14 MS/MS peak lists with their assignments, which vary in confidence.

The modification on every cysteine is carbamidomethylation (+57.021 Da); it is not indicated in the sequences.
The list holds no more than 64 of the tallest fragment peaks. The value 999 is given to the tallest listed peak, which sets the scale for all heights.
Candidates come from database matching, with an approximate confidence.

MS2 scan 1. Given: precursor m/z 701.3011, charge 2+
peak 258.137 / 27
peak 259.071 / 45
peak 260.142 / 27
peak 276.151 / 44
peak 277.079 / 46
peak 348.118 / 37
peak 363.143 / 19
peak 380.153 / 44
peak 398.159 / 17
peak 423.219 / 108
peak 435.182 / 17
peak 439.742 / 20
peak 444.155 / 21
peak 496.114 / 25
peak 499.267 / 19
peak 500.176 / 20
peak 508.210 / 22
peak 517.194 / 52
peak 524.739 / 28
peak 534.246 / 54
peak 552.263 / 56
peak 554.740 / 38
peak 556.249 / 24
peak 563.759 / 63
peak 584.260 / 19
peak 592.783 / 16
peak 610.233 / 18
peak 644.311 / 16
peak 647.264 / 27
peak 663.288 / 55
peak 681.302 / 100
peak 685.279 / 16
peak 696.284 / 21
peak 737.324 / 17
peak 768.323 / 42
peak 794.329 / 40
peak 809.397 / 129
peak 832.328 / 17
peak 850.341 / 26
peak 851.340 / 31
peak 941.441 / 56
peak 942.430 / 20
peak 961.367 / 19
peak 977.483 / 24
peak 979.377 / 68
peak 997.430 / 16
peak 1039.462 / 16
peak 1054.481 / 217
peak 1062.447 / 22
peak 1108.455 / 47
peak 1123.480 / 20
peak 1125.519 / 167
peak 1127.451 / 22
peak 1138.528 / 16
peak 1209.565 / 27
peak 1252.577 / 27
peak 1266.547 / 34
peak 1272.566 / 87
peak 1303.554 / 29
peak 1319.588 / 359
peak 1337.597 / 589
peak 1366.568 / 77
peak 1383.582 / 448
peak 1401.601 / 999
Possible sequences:
* EM[+15.9949]ANMKEEFEK - 99%
Annotation: 276.15 is y2 +EK | 423.22 is y3 +F | 552.26 is y4 +E | 681.30 is y5 +E | 809.40 is y6 +K | 1054.48 is y8 +NM | 1125.52 is y9 +A | 1272.57 is y10 +M[+15.9949] | 277.08 is b2 +EM[+15.9949] | 348.12 is b3 +A | 850.34 is b7 | 979.38 is b8 +E | 534.25 is y4-H2O | 663.29 is y5-H2O | 554.74 is y9-NH3++ | 259.07 is b2-H2O | 444.16 is b4-H2O | 832.33 is b7-H2O | 961.37 is b8-H2O | 1062.45 is b9-CH4SO | 1108.46 is b9-H2O

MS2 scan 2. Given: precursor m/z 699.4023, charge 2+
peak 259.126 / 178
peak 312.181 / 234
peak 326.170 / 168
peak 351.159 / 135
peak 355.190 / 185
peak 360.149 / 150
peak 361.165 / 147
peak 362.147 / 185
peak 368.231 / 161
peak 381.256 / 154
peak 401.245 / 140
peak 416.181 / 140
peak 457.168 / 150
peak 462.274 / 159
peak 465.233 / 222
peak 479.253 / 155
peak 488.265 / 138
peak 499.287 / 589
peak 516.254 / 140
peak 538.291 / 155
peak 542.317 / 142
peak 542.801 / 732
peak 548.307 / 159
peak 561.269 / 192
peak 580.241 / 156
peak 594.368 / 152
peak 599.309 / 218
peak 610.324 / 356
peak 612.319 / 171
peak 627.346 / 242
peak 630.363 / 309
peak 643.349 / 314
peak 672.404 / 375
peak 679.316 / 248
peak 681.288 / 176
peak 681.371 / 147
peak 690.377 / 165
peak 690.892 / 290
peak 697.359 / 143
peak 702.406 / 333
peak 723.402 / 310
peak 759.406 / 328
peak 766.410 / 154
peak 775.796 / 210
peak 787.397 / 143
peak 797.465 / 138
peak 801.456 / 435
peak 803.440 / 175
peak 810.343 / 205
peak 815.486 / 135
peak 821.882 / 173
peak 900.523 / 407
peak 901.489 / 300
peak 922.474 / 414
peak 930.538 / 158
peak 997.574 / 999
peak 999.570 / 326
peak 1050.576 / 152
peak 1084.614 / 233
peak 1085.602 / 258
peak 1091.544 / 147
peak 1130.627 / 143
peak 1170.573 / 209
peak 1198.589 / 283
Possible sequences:
* LSLSPVEGNILQK - 90%
Annotation: 672.40 is y6 | 801.46 is y7 +E | 900.52 is y8 +V | 997.57 is y9 +P | 499.29 is y9++ | 1084.61 is y10 +S | 542.80 is y10++ | 401.25 is b4 | 690.89 is precursor-NH3++ | 610.32 is int PVEGNI

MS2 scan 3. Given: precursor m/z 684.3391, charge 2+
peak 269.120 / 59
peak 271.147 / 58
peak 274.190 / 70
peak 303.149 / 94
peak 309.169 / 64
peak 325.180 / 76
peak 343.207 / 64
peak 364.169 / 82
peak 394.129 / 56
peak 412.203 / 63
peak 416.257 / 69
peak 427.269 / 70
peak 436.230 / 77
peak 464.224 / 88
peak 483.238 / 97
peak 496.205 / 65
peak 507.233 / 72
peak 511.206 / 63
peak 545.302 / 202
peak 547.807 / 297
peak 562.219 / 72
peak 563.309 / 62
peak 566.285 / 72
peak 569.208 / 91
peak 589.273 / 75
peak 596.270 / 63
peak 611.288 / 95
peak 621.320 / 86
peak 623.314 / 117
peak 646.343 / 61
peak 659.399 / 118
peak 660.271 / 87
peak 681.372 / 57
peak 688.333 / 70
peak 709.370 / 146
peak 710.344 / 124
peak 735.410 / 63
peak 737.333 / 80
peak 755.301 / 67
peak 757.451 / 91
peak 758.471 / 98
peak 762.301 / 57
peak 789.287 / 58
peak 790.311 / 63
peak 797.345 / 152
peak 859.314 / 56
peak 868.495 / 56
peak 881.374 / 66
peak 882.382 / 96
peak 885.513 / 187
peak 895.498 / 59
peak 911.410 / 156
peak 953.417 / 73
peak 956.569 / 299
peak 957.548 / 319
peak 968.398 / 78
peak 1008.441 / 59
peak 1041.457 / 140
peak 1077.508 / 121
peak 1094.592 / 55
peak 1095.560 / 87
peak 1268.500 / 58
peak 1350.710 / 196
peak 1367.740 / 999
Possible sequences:
* LLTENSSM[+15.9949]DTLK - 90%
Annotation: 623.31 is y5 | 710.34 is y6 +S | 911.41 is y8 +NS | 646.34 is y6-CH4SO | 1077.51 is y10-CH4SO

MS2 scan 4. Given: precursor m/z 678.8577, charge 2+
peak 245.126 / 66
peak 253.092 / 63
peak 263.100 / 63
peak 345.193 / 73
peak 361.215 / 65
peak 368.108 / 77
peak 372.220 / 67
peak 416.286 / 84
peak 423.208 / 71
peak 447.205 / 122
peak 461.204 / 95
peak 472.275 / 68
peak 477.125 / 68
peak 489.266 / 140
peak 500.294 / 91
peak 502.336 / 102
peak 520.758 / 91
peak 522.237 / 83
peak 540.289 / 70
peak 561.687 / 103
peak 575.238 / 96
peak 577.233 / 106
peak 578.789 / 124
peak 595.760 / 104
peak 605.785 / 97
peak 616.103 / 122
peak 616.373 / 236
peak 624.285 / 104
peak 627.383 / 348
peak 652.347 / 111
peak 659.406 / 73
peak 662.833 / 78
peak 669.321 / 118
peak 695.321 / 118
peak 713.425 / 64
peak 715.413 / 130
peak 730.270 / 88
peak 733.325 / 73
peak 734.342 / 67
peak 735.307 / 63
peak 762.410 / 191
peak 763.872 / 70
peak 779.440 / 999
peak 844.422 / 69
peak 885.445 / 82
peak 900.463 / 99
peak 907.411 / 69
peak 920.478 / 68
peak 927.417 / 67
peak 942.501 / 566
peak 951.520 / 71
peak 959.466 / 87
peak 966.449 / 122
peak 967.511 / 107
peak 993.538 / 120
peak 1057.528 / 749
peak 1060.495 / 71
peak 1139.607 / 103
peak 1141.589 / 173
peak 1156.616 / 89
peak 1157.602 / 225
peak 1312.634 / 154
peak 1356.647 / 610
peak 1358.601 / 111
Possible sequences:
* LSVDYYNTLLR - 99%
Annotation: 502.34 is y4 | 616.37 is y5 +N | 779.44 is y6 +Y | 942.50 is y7 +Y | 1057.53 is y8 +D | 1156.62 is y9 +V | 762.41 is y6-NH3 | 520.76 is y8-NH3++

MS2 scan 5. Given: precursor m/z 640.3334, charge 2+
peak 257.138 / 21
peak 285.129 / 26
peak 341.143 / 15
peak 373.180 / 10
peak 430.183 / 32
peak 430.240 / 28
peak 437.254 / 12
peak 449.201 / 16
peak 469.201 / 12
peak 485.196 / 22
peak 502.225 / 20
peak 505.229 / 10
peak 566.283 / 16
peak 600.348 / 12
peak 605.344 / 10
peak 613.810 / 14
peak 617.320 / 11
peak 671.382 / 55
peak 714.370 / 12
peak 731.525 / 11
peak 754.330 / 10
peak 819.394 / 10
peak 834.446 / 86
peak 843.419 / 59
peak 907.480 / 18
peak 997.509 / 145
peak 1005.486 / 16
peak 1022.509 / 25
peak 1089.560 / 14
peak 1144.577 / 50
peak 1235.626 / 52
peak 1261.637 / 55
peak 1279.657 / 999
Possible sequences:
* TRDELVEYVR - 90%
Annotation: 437.25 is y3 +YVR | 566.28 is y4 +E | 907.48 is y7 +ELV | 1022.51 is y8 +D | 373.18 is b3 +TRD | 502.23 is b4 +E | 714.37 is b6 +LV | 843.42 is b7 +E | 1005.49 is y8-NH3 | 485.20 is b4-NH3 | 1279.66 is precursor

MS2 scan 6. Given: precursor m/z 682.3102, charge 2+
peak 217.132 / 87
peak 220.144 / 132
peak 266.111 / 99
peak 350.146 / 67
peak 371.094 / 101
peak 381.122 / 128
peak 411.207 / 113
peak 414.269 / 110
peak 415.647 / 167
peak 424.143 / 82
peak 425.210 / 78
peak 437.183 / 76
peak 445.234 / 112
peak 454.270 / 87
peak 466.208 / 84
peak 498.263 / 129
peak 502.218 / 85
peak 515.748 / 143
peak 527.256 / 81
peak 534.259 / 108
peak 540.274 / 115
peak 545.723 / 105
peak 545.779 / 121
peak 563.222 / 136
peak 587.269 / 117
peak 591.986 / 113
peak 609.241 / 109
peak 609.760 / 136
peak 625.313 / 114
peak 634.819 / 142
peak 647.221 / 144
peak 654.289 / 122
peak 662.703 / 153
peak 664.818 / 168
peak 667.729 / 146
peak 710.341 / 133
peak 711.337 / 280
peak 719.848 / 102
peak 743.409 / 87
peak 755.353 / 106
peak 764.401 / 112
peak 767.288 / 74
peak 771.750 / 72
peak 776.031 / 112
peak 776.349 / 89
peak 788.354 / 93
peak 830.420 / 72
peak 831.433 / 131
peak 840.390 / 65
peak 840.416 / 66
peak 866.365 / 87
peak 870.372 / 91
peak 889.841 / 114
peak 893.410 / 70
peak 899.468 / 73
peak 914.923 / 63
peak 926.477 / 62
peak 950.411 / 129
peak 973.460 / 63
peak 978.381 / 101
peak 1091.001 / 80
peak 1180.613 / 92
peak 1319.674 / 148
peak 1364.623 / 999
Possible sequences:
* GPGGQQEPDWHR - 60%
* another sequence or form - 40%
Annotation: 498.26 is y3 +WHR | 710.34 is y5 +PD | 654.29 is b7 | 866.37 is b9 +PD | 950.41 is y7-NH3

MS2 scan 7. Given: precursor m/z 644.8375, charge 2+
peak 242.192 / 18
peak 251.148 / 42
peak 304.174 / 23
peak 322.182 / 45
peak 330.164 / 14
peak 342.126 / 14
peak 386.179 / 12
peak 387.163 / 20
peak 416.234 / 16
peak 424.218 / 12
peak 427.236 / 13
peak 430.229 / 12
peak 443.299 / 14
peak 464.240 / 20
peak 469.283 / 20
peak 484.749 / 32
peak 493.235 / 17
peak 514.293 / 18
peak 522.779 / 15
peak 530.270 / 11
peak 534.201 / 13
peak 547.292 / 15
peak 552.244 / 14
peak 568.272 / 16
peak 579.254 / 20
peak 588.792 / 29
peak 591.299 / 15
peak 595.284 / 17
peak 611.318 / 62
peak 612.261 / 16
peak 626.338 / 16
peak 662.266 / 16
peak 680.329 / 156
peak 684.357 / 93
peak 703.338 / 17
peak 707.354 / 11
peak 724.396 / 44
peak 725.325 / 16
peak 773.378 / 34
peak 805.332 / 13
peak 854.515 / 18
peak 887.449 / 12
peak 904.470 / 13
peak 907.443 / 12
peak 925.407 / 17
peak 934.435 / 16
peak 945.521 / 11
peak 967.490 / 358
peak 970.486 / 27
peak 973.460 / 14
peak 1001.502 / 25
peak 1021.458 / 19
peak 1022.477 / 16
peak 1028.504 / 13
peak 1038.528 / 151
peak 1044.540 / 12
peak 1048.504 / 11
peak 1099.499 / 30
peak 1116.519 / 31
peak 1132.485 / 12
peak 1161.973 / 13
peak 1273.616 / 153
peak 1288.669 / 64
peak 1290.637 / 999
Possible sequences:
* IHAPWHVLCR - 90%
Annotation: 547.29 is y4 | 684.36 is y5 +H | 967.49 is y7 +PW | 1038.53 is y8 +A | 251.15 is b2 +IH | 322.18 is b3 +A | 530.27 is y4-NH3 | 304.17 is b3-H2O | 1288.67 is precursor

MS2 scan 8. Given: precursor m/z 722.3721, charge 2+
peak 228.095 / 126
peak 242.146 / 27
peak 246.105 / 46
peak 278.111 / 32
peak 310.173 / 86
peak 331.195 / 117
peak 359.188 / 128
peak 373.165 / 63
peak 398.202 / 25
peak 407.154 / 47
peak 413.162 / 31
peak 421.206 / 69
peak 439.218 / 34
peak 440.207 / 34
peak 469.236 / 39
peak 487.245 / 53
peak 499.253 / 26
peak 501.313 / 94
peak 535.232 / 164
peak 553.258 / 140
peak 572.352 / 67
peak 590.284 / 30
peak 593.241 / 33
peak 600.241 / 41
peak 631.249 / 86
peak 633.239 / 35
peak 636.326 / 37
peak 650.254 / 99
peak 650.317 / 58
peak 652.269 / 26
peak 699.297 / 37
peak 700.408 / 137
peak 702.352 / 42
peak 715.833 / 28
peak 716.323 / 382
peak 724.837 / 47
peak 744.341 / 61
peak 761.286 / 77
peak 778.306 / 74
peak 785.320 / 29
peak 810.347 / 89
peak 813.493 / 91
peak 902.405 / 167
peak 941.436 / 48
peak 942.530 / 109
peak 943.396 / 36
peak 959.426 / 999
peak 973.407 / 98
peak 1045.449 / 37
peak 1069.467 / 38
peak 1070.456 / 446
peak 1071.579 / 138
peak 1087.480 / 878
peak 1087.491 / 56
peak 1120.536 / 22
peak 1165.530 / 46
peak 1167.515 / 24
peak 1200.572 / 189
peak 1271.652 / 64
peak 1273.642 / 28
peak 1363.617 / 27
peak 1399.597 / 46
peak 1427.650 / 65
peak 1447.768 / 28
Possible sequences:
* TAAEEELQAVVQR - 90%
Annotation: 501.31 is y4 | 572.35 is y5 +A | 700.41 is y6 +Q | 813.49 is y7 +L | 942.53 is y8 +E | 1071.58 is y9 +E | 1271.65 is y11 +AE | 636.33 is y11++ | 373.17 is b4 | 631.25 is b6 +EE | 744.34 is b7 +L

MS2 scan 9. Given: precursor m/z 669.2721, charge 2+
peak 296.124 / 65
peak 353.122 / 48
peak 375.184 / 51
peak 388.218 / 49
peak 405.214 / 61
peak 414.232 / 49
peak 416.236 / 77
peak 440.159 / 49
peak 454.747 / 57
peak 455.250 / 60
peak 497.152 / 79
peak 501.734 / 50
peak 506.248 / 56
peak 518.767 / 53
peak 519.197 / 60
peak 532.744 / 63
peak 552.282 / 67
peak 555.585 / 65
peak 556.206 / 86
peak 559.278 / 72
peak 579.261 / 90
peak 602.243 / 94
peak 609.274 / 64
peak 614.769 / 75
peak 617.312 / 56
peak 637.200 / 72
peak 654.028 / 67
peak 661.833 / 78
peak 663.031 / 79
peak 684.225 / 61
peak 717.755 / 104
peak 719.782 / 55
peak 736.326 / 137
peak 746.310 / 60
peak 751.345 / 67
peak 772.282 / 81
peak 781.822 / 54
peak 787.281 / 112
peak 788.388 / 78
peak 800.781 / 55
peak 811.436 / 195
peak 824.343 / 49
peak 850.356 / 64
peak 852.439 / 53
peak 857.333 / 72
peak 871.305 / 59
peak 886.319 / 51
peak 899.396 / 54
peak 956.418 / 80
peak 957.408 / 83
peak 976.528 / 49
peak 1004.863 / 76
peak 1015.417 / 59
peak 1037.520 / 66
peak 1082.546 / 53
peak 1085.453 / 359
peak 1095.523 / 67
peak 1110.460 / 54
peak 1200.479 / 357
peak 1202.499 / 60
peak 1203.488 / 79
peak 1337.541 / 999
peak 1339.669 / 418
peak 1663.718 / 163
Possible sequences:
* HDEGYCICQR - 99%
Annotation: 736.33 is y5 | 899.40 is y6 +Y | 956.42 is y7 +G | 1085.45 is y8 +E | 1200.48 is y9 +D | 857.33 is b7-H2O | 1337.54 is precursor

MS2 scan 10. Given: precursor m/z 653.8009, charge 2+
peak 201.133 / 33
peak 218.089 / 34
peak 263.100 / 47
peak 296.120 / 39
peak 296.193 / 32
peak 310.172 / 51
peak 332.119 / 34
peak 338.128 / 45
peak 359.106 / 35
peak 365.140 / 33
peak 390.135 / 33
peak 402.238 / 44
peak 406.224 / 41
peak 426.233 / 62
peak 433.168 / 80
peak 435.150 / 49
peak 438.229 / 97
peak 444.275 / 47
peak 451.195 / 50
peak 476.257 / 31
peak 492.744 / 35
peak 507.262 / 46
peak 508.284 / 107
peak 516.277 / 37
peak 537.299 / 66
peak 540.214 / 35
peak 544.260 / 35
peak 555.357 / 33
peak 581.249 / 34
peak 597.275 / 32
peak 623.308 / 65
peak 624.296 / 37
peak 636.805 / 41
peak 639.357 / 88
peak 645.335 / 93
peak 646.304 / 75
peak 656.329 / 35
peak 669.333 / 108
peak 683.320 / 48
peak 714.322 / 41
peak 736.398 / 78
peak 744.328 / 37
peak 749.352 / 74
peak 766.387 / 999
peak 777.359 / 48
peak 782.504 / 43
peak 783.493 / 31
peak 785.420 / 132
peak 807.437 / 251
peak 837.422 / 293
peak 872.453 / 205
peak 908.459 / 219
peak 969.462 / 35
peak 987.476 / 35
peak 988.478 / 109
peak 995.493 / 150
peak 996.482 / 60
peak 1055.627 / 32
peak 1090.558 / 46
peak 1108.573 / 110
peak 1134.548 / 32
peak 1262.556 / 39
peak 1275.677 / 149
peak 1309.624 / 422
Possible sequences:
* GDFDSFTVQYK - 90%
Annotation: 310.17 is y2 +YK | 438.23 is y3 +Q | 537.30 is y4 +V | 785.42 is y6 +FT | 872.45 is y7 +S | 987.48 is y8 +D | 1134.55 is y9 +F | 435.15 is b4 | 969.46 is y8-H2O

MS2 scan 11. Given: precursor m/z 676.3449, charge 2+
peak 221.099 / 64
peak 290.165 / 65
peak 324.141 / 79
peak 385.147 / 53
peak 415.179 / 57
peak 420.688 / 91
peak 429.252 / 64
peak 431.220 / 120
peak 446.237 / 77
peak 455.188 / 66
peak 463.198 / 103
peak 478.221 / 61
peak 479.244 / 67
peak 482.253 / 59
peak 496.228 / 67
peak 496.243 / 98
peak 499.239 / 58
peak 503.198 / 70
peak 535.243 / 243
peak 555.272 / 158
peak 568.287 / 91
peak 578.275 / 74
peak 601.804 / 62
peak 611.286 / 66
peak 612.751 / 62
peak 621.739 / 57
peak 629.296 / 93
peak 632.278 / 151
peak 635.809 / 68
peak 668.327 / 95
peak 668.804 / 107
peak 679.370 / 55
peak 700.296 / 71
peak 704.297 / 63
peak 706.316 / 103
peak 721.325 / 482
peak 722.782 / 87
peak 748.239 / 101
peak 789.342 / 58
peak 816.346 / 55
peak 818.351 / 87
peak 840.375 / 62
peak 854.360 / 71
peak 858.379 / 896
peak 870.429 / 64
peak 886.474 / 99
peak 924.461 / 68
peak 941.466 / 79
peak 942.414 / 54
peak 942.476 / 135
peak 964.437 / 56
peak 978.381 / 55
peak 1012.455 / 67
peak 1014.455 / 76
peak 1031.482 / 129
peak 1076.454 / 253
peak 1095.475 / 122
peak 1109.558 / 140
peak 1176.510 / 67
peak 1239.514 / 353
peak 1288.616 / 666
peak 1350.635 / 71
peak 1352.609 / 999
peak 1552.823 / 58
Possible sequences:
* LEPAASSLSPDHK - 90%
Annotation: 496.24 is y4 | 870.43 is y8 | 941.47 is y9 +A | 1109.56 is y11 +PA | 555.27 is y11++ | 482.25 is b5 | 611.29 is y12-NH3++

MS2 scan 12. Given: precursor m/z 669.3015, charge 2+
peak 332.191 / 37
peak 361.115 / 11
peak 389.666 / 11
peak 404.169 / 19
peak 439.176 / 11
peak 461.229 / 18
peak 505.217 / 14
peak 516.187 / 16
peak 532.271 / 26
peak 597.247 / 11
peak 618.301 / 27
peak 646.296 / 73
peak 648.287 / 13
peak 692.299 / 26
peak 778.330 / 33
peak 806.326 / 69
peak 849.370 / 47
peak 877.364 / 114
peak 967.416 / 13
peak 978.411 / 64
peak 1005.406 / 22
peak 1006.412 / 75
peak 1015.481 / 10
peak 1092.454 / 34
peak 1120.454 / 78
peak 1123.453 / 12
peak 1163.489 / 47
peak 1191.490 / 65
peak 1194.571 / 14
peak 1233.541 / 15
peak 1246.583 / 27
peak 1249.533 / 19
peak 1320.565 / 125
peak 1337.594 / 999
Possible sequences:
* SRCELCAENAK - 99%
Annotation: 332.19 is y3 +NAK | 461.23 is y4 +E | 532.27 is y5 +A | 692.30 is y6 +C | 404.17 is b3 +SRC | 646.30 is b5 +EL | 806.33 is b6 +C | 877.36 is b7 +A | 1006.41 is b8 +E | 1120.45 is b9 +N | 1191.49 is b10 +A | 1233.54 is y10-NH3 | 516.19 is b4-NH3 | 618.30 is a5 | 778.33 is a6 | 849.37 is a7 | 978.41 is a8 | 1092.45 is a9 | 1163.49 is a10 | 1337.59 is precursor | 361.12 is int CAE

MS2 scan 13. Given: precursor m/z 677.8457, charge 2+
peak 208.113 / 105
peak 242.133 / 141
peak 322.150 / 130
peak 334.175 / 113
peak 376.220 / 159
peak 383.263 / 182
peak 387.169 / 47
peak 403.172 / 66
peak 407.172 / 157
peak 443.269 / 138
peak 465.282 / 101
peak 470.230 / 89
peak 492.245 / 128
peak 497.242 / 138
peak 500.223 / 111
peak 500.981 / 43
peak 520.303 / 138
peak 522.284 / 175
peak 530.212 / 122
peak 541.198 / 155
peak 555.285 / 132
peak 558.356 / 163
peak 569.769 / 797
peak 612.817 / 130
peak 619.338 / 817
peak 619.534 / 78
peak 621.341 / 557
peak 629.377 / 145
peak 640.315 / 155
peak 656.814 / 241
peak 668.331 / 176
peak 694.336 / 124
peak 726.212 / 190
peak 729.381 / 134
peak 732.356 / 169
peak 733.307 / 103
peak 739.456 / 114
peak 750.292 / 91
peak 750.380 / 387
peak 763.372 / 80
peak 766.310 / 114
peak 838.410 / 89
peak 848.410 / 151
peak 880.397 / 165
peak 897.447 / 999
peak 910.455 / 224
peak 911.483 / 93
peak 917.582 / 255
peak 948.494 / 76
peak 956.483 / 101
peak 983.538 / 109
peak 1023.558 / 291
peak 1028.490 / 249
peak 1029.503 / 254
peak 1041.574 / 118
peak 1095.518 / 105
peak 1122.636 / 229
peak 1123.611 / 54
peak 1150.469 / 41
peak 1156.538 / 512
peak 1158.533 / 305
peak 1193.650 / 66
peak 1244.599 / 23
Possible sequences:
* VVQMFETMLTR - 99%
Annotation: 621.34 is y5 | 750.38 is y6 +E | 897.45 is y7 +F | 1028.49 is y8 +M | 1156.54 is y9 +Q | 569.77 is y9-H2O++ | 407.17 is int QMF

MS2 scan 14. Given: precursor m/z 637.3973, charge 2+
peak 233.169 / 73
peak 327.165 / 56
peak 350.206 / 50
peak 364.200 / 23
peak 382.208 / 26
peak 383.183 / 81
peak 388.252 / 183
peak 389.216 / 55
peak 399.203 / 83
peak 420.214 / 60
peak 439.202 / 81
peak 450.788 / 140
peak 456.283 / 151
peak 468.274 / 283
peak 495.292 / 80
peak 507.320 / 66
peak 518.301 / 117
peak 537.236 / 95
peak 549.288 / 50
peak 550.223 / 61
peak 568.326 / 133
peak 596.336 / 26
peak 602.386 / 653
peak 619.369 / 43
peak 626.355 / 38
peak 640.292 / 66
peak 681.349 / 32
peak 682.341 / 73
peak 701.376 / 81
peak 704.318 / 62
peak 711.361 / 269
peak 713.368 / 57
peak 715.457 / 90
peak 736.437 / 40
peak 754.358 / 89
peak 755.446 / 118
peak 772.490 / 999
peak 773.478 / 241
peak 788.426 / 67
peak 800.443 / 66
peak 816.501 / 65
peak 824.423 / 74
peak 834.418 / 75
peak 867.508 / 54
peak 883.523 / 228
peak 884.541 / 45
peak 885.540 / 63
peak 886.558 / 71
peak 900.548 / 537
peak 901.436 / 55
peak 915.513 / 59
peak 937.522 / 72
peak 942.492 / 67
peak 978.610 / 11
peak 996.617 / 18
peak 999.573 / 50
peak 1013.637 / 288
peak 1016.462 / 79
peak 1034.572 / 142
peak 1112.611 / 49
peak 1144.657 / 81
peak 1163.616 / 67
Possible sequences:
* LFLQGITLAGIK - 90%
Annotation: 388.25 is y4 | 602.39 is y6 +TL | 772.49 is y8 +GI | 900.55 is y9 +Q | 1013.64 is y10 +L | 507.32 is y10++ | 883.52 is y9-NH3 | 996.62 is y10-NH3 | 755.45 is b7-H2O | 389.22 is int FLQ

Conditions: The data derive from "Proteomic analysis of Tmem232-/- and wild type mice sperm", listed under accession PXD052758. The biological source of the sample is Mus musculus. Proteins were subjected to digestion with trypsin. Note that the instrument was timsTOF Pro. Note that fragments of known charge are reported as if singly charged.